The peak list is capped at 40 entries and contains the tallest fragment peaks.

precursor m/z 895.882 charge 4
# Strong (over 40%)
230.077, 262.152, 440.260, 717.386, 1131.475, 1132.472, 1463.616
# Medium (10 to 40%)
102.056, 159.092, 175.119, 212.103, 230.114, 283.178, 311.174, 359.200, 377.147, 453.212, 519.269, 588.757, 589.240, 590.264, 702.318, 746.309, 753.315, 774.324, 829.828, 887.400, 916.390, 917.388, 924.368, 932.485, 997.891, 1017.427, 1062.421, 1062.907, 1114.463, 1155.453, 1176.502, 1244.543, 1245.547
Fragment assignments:
* 175.119 = y1
* 717.386 = y7
* 359.200 = y7++
* 932.485 = y9
* 589.240 = b5
* 702.318 = b6
* 102.056 = immonium E
Sequence: VAC[Carbamidomethyl]EEIDVDDELNNEDETGENEENTPSSSAIR, probability 60%

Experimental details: The protein sample was treated with trypsin for digestion. Fragmentation | HCD.